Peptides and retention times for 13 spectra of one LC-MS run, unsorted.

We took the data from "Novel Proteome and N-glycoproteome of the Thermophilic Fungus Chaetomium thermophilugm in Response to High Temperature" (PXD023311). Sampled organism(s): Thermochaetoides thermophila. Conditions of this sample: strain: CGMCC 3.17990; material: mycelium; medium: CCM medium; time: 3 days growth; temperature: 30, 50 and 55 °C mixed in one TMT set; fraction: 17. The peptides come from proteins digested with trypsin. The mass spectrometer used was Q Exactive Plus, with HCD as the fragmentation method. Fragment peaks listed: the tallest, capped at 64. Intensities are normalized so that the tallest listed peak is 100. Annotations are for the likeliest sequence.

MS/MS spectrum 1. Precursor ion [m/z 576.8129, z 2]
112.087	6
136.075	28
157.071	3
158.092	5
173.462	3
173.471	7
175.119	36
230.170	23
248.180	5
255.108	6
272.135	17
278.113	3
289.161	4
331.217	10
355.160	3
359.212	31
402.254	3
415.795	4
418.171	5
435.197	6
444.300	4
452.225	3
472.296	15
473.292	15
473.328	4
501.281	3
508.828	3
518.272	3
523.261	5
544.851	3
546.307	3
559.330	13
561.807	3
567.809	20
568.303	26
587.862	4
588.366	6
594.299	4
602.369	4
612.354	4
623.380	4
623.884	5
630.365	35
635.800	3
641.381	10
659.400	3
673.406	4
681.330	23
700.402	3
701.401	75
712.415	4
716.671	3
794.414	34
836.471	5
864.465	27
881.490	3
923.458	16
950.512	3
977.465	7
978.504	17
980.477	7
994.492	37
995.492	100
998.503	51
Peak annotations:
* 175.119 = y1+ +R
* 289.161 = y2+ +N
* 452.225 = y3+ +Y
* 523.261 = y4+ +A
* 594.299 = y5+ +A
* 681.330 = y6+ +S
* 794.414 = y7+ +I
* 359.212 = b1+ +[+229.1629]-E
* 472.296 = b2+ +I
* 559.330 = b3+ +S
* 630.365 = b4+ +A
* 701.401 = b5+ +A
* 864.465 = b6+ +Y
* 978.504 = b7+ +N
* 158.092 = y1-NH3+
* 272.135 = y2-NH3+
* 435.197 = y3-NH3+
* 612.354 = b4-H2O+
* 331.217 = a1+
* 444.300 = a2+
* 602.369 = a4+
* 673.406 = a5+
* 836.471 = a6+
* 950.512 = a7+
* 567.809 = parent-H2O++
* 568.303 = parent-NH3++
* 278.113 = internal-YN
* 112.087 = imm(R-NH3)
* 136.075 = imm(Y)
* 230.170 = tag ion
Rank 1: [+229.1629]-EISAAYNR
Reliability: 99%
RT (min): 12.3

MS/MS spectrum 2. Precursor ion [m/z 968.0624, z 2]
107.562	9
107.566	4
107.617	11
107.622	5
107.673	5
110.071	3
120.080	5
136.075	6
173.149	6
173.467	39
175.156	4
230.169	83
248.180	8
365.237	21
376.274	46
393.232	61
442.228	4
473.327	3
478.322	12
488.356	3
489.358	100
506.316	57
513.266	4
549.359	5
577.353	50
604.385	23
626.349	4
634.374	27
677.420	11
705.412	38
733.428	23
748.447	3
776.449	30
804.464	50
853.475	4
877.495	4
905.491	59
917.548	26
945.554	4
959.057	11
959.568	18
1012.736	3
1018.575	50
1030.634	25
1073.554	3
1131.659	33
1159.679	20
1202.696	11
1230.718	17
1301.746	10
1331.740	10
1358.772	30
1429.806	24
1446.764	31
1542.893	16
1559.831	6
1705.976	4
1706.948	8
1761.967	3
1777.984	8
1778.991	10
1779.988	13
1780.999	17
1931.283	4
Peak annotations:
* 376.274 = y1+ +K[+229.1629]
* 489.358 = y2+ +L
* 604.385 = y3+ +D
* 733.428 = y4+ +E
* 804.464 = y5+ +A
* 917.548 = y6+ +I
* 1030.634 = y7+ +L
* 1159.679 = y8+ +E
* 1230.718 = y9+ +A
* 1301.746 = y10+ +A
* 1358.772 = y11+ +G
* 1429.806 = y12+ +A
* 1542.893 = y13+ +L
* 393.232 = b1+ +[+229.1629]-Y
* 506.316 = b2+ +L
* 577.353 = b3+ +A
* 634.374 = b4+ +G
* 705.412 = b5+ +A
* 776.449 = b6+ +A
* 905.491 = b7+ +E
* 1018.575 = b8+ +L
* 1131.659 = b9+ +I
* 1202.696 = b10+ +A
* 1331.740 = b11+ +E
* 1446.764 = b12+ +D
* 365.237 = a1+
* 478.322 = a2+
* 549.359 = a3+
* 677.420 = a5+
* 877.495 = a7+
* 959.057 = parent-H2O++
* 136.075 = imm(Y)
* 230.169 = tag ion
Rank 1: [+229.1629]-YLAGAAELIAEDLK[+229.1629]
Reliability: 99%
RT (min): 35.3

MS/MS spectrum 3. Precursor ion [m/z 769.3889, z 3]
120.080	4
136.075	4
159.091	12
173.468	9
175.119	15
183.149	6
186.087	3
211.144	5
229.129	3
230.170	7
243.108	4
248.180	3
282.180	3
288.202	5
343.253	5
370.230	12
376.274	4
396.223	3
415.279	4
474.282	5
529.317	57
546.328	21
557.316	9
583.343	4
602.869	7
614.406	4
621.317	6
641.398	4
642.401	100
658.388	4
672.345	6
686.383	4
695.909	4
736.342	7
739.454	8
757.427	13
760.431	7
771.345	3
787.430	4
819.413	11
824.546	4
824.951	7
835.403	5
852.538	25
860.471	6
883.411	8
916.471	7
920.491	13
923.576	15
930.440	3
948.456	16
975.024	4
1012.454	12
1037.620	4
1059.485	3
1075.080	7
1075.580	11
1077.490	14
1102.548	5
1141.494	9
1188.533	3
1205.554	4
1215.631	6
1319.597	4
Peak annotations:
* 175.119 = y1+ +R
* 288.202 = y2+ +L
* 474.282 = y3+ +W
* 621.317 = y4+ +M[+15.9949]
* 736.342 = y5+ +D
* 883.411 = y6+ +F
* 1012.454 = y7+ +E
* 1141.494 = y8+ +E
* 343.253 = b1+ +[+229.1629]-I
* 529.317 = b3+ +AD
* 642.401 = b4+ +I
* 739.454 = b5+ +P
* 852.538 = b6+ +L
* 923.576 = b7+ +A
* 1037.620 = b8+ +N
* 229.129 = y3-NH3++
* 557.316 = y4-CH4SO+
* 672.345 = y5-CH4SO+
* 819.413 = y6-CH4SO+
* 948.456 = y7-CH4SO+
* 1205.554 = y9-CH4SO+
* 1319.597 = y10-CH4SO+
* 614.406 = a4+
* 824.546 = a6+
* 183.149 = internal-IP-CO
* 186.087 = internal-AN
* 211.144 = internal-IP
* 243.108 = internal-NQ
* 282.180 = internal-PLA
* 396.223 = internal-PLAN
* 120.080 = imm(F)
* 159.091 = imm(W)
* 230.170 = tag ion
Rank 1: [+229.1629]-IADIPLANQEEFDM[+15.9949]WLR
Reliability: 90%
Further peaks fit a co-eluting peptide: [+229.1629]-LK[+229.1629]EFDLWEEAVELAR (3+, m/z 769.43): y6+ 658.388, y7+ 787.430, y8+ 916.471, y9+ 1102.548, y10+ 1215.631
RT (min): 34.2

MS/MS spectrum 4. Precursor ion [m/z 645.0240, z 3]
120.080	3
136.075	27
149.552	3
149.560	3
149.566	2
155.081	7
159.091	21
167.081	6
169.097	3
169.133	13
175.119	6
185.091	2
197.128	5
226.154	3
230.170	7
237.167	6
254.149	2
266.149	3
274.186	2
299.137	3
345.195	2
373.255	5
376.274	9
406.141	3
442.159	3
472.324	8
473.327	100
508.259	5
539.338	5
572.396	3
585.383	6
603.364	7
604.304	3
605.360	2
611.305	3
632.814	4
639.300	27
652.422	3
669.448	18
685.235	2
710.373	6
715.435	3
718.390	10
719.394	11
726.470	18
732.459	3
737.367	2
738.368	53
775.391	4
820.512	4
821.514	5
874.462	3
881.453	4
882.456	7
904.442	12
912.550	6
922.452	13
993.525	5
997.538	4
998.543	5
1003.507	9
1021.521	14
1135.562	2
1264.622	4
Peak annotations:
* 376.274 = y1+ +K[+229.1629]
* 473.327 = y2+ +P
* 237.167 = y2++
* 572.396 = y3+ +V
* 669.448 = y4+ +P
* 726.470 = y5+ +G
* 912.550 = y6+ +W
* 345.195 = b1+ +[+229.1629]-D
* 508.259 = b2+ +Y
* 639.300 = b3+ +M
* 738.368 = b4+ +V
* 922.452 = b6+ +PS
* 1021.521 = b7+ +V
* 1264.622 = b9+ +WG
* 652.422 = y4-NH3+
* 904.442 = b6-H2O+
* 1003.507 = b7-H2O+
* 611.305 = a3+
* 710.373 = a4+
* 993.525 = a7+
* 155.081 = internal-GP
* 167.081 = internal-PS-H2O
* 169.133 = internal-VP-CO
* 185.091 = internal-PS
* 197.128 = internal-VP
* 254.149 = internal-GPV
* 136.075 = imm(Y)
* 159.091 = imm(W)
* 230.170 = tag ion
Rank 1: [+229.1629]-DYMVPSVWGPVPK[+229.1629]
Reliability: 99%
RT (min): 31.2

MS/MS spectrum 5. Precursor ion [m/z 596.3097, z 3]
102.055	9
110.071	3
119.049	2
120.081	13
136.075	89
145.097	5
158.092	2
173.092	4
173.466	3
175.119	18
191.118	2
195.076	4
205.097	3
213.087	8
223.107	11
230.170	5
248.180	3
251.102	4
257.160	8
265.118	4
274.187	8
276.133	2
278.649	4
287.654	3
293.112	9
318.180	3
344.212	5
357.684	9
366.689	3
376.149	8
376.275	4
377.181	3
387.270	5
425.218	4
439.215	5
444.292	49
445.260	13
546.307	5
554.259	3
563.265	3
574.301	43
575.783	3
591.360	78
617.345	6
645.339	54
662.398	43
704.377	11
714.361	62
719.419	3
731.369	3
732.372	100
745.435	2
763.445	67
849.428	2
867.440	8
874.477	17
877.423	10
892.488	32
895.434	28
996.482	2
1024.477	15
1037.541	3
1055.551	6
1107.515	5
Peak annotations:
* 175.119 = y1+ +R
* 274.187 = y2+ +V
* 387.270 = y3+ +I
* 444.292 = y4+ +G
* 591.360 = y5+ +F
* 662.398 = y6+ +A
* 763.445 = y7+ +T
* 892.488 = y8+ +E
* 1055.551 = y9+ +Y
* 344.212 = b1+ +[+229.1629]-N
* 445.260 = b2+ +T
* 574.301 = b3+ +E
* 645.339 = b4+ +A
* 732.372 = b5+ +S
* 895.434 = b6+ +Y
* 1024.477 = b7+ +E
* 158.092 = y1-NH3+
* 257.160 = y2-NH3+
* 745.435 = y7-H2O+
* 874.477 = y8-H2O+
* 1037.541 = y9-H2O+
* 714.361 = b5-H2O+
* 877.423 = b6-H2O+
* 1107.515 = b8-H2O+
* 546.307 = a3+
* 617.345 = a4+
* 704.377 = a5+
* 867.440 = a6+
* 996.482 = a7+
* 145.097 = internal-TA-CO
* 173.092 = internal-TA
* 205.097 = internal-FG
* 223.107 = internal-SY-CO
* 251.102 = internal-SY
* 265.118 = internal-YE-CO
* 276.133 = internal-AFG
* 293.112 = internal-YE
* 318.180 = internal-FGI
* 377.181 = internal-TAFG
* 102.055 = imm(E)
* 120.081 = imm(F)
* 136.075 = imm(Y)
* 230.170 = tag ion
Rank 1: [+229.1629]-NTEASYETAFGIVR
Reliability: 99%
RT (min): 24.9

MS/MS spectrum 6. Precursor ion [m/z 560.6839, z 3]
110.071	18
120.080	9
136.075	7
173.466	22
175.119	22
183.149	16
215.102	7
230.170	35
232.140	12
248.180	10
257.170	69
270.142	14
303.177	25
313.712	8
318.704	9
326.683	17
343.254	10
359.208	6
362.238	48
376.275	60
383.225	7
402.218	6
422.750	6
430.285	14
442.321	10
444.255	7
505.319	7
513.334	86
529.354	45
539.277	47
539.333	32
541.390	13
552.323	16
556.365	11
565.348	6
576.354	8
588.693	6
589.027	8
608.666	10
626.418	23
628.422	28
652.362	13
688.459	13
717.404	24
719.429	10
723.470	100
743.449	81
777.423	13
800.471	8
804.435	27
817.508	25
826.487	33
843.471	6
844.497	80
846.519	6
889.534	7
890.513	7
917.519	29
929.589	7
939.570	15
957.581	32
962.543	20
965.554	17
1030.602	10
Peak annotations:
* 376.275 = y1+ +K[+229.1629]
* 513.334 = y2+ +H
* 257.170 = y2++
* 626.418 = y3+ +I
* 313.712 = y3++
* 723.470 = y4+ +P
* 362.238 = y4++
* 576.354 = y8++
* 430.285 = b2+ +[+229.1629]-SL
* 529.354 = b3+ +V
* 628.422 = b4+ +V
* 743.449 = b5+ +D
* 844.497 = b6+ +T
* 957.581 = b7+ +L
* 826.487 = b6-H2O+
* 939.570 = b7-H2O+
* 929.589 = a7+
* 215.102 = internal-VD
* 110.071 = imm(H)
* 230.170 = tag ion
Rank 1: [+229.1629]-SLVVDTLPIHK[+229.1629]
Reliability: 99%
Further peaks fit a co-eluting peptide: [+229.1629]-GDHIIISPAFNIR (3+, m/z 561.32): y1+ 175.119, b2+ 402.218, b3+ 539.277, b4+ 652.362, y6+ 717.404, y7+ 804.435, y8+ 917.519, b7+ 965.554, y9+ 1030.602
RT (min): 23.8

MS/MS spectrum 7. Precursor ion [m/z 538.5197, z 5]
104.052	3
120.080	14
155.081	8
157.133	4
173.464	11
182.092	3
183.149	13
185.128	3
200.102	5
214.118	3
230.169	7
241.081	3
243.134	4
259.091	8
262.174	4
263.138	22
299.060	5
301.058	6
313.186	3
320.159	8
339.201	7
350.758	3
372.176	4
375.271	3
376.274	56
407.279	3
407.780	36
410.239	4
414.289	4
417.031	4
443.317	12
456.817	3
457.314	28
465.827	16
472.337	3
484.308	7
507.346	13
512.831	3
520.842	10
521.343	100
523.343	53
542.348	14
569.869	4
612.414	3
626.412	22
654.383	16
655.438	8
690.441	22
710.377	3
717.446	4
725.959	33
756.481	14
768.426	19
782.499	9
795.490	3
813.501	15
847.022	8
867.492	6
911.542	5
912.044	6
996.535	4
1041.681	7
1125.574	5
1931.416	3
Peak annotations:
* 376.274 = y1+ +K[+229.1629]
* 523.343 = y2+ +F
* 262.174 = y2++
* 654.383 = y3+ +M
* 768.426 = y4+ +N
* 867.492 = y5+ +V
* 996.535 = y6+ +E
* 1125.574 = y7+ +E
* 350.758 = b2++ +[+229.1629]-K[+229.1629]L
* 407.780 = b3++ +N
* 457.314 = b4++ +V
* 1041.681 = b5+ +Q
* 521.343 = b5++
* 569.869 = b6++ +P
* 626.412 = b7++ +I
* 690.441 = b8++ +Q
* 725.959 = b9++ +A
* 782.499 = b10++ +I
* 847.022 = b11++ +E
* 911.542 = b12++ +E
* 710.377 = y10-H2O++
* 512.831 = b5-NH3++
* 717.446 = b9-NH3++
* 157.133 = internal-AI-CO
* 185.128 = internal-AI
* 200.102 = internal-QA
* 214.118 = internal-NV
* 241.081 = internal-EE-H2O
* 243.134 = internal-IE
* 259.091 = internal-EE
* 313.186 = internal-IQA
* 339.201 = internal-QPI
* 372.176 = internal-IEE
* 410.239 = internal-PIQA
* 104.052 = imm(M)
* 120.080 = imm(F)
* 230.169 = tag ion
* 912.044 = b12++ isotope
Rank 1: [+229.1629]-K[+229.1629]LNVQPIQAIEEVNMFK[+229.1629]
Reliability: 99%
RT (min): 32.3

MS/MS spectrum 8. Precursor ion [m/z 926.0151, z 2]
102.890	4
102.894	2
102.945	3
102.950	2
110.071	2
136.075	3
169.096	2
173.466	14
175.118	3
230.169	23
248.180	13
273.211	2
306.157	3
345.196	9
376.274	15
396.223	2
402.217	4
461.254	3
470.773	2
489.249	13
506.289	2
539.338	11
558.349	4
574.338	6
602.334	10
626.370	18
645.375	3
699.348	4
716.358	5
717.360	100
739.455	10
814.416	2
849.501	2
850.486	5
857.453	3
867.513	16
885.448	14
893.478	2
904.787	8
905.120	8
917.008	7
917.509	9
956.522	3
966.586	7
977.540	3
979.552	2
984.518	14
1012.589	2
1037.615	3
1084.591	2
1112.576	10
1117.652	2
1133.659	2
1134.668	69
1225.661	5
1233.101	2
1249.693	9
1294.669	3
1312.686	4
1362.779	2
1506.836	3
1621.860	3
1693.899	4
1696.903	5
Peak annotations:
* 376.274 = y1+ +K[+229.1629]
* 539.338 = y2+ +Y
* 626.370 = y3+ +S
* 739.455 = y4+ +L
* 867.513 = y5+ +Q
* 966.586 = y6+ +V
* 1037.615 = y7+ +A
* 1134.668 = y8+ +P
* 1249.693 = y9+ +D
* 1362.779 = y10+ +I
* 1506.836 = y12+ +GS
* 345.196 = b1+ +[+229.1629]-D
* 402.217 = b2+ +G
* 489.249 = b3+ +S
* 602.334 = b4+ +I
* 717.360 = b5+ +D
* 814.416 = b6+ +P
* 885.448 = b7+ +A
* 984.518 = b8+ +V
* 1112.576 = b9+ +Q
* 1225.661 = b10+ +L
* 1312.686 = b11+ +S
* 849.501 = y5-H2O+
* 850.486 = y5-NH3+
* 1117.652 = y8-NH3+
* 699.348 = b5-H2O+
* 1294.669 = b11-H2O+
* 461.254 = a3+
* 574.338 = a4+
* 857.453 = a7+
* 956.522 = a8+
* 917.008 = parent-H2O++
* 917.509 = parent-NH3++
* 169.096 = internal-PA
* 396.223 = internal-PAVQ
* 136.075 = imm(Y)
* 230.169 = tag ion
Rank 1: [+229.1629]-DGSIDPAVQLSYK[+229.1629]
Reliability: 99%
RT (min): 23.5

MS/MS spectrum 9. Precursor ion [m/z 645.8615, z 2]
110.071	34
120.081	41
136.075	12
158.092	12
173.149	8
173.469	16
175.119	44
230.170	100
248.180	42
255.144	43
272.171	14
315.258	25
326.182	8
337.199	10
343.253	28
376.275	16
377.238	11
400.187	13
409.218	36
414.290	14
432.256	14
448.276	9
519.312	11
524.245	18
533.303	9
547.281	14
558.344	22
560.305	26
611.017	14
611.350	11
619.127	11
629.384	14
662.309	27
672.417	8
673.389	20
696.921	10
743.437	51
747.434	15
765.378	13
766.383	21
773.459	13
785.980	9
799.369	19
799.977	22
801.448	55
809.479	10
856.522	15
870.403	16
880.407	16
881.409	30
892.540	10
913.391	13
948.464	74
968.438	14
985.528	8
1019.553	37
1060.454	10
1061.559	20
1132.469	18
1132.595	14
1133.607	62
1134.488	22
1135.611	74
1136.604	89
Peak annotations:
* 175.119 = y1+ +R
* 272.171 = y2+ +P
* 948.464 = y8+
* 343.253 = b1+ +[+229.1629]-I
* 560.305 = b3+ +GC[+57.0215]
* 673.389 = b4+ +L
* 801.448 = b5+ +Q
* 1019.553 = b7+ +FA
* 158.092 = y1-NH3+
* 255.144 = y2-NH3+
* 326.182 = y3-NH3+
* 315.258 = a1+
* 120.081 = imm(F)
* 230.170 = tag ion
Rank 1: [+229.1629]-IGC[+57.0215]LQFAPR
Reliability: 99%
RT (min): 23.9

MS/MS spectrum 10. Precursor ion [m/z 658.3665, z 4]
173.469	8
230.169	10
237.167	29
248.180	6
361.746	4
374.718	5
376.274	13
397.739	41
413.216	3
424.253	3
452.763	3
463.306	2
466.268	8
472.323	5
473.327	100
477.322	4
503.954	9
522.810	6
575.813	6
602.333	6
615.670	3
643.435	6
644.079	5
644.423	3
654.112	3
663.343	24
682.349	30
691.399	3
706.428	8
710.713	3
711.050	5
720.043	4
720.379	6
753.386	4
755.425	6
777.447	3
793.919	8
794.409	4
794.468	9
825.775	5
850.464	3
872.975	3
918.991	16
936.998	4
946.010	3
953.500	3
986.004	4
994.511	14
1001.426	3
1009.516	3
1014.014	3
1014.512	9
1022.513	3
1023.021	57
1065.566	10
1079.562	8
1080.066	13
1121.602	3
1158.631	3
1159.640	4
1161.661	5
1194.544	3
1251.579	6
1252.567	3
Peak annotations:
* 376.274 = y1+ +K[+229.1629]
* 473.327 = y2+ +P
* 237.167 = y2++
* 643.435 = y4+ +GI
* 1121.602 = y8+
* 793.919 = y12++
* 850.464 = y13++ +I
* 918.991 = y14++ +H
* 794.468 = b5+
* 397.739 = b5++
* 466.268 = b6++ +H
* 522.810 = b7++ +I
* 755.425 = b11++
* 503.954 = b11+++
* 936.998 = b14++ +YAE
* 994.511 = b15++ +D
* 663.343 = b15+++
* 1023.021 = b16++ +G
* 682.349 = b16+++
* 1079.562 = b17++ +I
* 720.043 = b17+++
* 1065.566 = y17-H2O++
* 777.447 = b5-NH3+
* 986.004 = b15-NH3++
* 1014.014 = b16-H2O++
* 1014.512 = b16-NH3++
* 654.112 = parent-NH3++++
* 230.169 = tag ion
* 720.379 = b17+++ isotope
* 1080.066 = b17++ isotope
Rank 1: [+229.1629]-RPVPDHIPRPDYAEDGIPK[+229.1629]
Reliability: 99%
RT (min): 16.3

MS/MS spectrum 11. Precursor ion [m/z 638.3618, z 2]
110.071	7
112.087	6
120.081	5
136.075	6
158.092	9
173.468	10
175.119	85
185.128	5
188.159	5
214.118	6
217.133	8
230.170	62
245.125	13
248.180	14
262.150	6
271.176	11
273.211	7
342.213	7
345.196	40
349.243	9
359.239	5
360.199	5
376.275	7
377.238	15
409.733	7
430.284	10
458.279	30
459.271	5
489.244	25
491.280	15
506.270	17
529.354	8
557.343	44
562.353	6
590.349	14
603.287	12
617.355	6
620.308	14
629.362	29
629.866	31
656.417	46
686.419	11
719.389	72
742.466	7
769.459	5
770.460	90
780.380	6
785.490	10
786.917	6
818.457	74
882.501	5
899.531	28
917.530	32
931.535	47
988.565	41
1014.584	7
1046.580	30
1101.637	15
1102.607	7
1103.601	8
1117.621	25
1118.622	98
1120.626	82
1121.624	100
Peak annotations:
* 175.119 = y1+ +R
* 262.150 = y2+ +S
* 506.270 = y4+ +PF
* 620.308 = y5+ +N
* 719.389 = y6+ +V
* 360.199 = y6++
* 818.457 = y7+ +V
* 409.733 = y7++
* 931.535 = y8+ +L
* 345.196 = b1+ +[+229.1629]-D
* 458.279 = b2+ +L
* 557.343 = b3+ +V
* 656.417 = b4+ +V
* 770.460 = b5+ +N
* 1014.584 = b7+ +PF
* 158.092 = y1-NH3+
* 245.125 = y2-NH3+
* 489.244 = y4-NH3+
* 603.287 = y5-NH3+
* 430.284 = a2+
* 529.354 = a3+
* 742.466 = a5+
* 629.362 = parent-H2O++
* 214.118 = internal-VN
* 112.087 = imm(R-NH3)
* 120.081 = imm(F)
* 230.170 = tag ion
* 629.866 = parent-H2O++ isotope
Rank 1: [+229.1629]-DLVVNPFSR
Reliability: 90%
RT (min): 26.5

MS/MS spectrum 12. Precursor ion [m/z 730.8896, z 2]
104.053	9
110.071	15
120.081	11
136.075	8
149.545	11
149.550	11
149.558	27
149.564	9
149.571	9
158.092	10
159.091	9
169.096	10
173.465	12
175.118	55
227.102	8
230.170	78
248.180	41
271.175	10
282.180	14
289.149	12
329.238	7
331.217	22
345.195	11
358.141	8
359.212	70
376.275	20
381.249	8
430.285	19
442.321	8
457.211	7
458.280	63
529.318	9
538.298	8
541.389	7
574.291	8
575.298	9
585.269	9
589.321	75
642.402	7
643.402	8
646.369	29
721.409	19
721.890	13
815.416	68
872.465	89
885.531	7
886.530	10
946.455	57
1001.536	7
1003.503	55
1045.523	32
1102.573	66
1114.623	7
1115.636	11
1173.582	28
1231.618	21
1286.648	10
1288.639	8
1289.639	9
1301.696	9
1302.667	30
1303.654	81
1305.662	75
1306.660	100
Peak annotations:
* 175.118 = y1+ +R
* 646.369 = y5+
* 872.465 = y7+ +PE
* 1003.503 = y8+ +M
* 1102.573 = y9+ +V
* 359.212 = b1+ +[+229.1629]-E
* 458.280 = b2+ +V
* 589.321 = b3+ +M
* 815.416 = b5+ +PE
* 946.455 = b6+ +M
* 1045.523 = b7+ +V
* 1173.582 = b8+ +Q
* 158.092 = y1-NH3+
* 271.175 = y2-NH3+
* 331.217 = a1+
* 430.285 = a2+
* 721.890 = parent-H2O++
* 227.102 = internal-PE
* 358.141 = internal-MPE
* 457.211 = internal-VMPE
* 585.269 = internal-PEMVQ
* 104.053 = imm(M)
* 230.170 = tag ion
Rank 1: [+229.1629]-EVMPEMVQIR
Reliability: 99%
RT (min): 24.2

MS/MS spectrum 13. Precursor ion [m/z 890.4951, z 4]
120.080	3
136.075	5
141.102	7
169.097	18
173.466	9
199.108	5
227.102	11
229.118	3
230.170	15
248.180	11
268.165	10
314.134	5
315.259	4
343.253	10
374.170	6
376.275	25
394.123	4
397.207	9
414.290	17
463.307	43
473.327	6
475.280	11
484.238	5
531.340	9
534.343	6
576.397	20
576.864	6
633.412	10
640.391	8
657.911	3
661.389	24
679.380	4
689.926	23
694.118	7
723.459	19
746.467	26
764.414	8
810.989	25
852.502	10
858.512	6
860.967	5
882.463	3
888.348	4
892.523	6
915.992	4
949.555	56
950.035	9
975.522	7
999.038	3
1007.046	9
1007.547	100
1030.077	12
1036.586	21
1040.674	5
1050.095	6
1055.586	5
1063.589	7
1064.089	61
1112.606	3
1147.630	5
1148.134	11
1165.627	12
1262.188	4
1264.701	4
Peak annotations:
* 376.275 = y1+ +K[+229.1629]
* 463.307 = y2+ +S
* 576.397 = y3+ +L
* 723.459 = y4+ +F
* 852.502 = y5+ +E
* 949.555 = y6+ +P
* 475.280 = y6++
* 1036.586 = y7+ +S
* 1165.627 = y8+ +E
* 1264.701 = y9+ +V
* 343.253 = b1+ +[+229.1629]-I
* 414.290 = b2+ +A
* 640.391 = b8++
* 689.926 = b9++ +V
* 746.467 = b10++ +I
* 810.989 = b11++ +E
* 892.523 = b12++ +Y
* 950.035 = b13++ +D
* 1007.547 = b14++ +D
* 1064.089 = b15++ +L
* 1112.606 = b16++ +P
* 1148.134 = b17++ +A
* 1262.188 = b19++ +VE
* 999.038 = b14-NH3++
* 315.259 = a1+
* 141.102 = internal-AP-CO
* 169.097 = internal-AP
* 199.108 = internal-PE-CO
* 227.102 = internal-PE
* 229.118 = internal-DL
* 268.165 = internal-PAV
* 314.134 = internal-ESP
* 374.170 = internal-PEF
* 394.123 = internal-YDD
* 397.207 = internal-DLPA
* 484.238 = internal-PAVES
* 120.080 = imm(F)
* 136.075 = imm(Y)
* 230.170 = tag ion
Rank 1: [+229.1629]-IAPPAK[+229.1629]DQVIEYDDLPAVESPEFLSK[+229.1629]
Reliability: 99%
RT (min): 30.5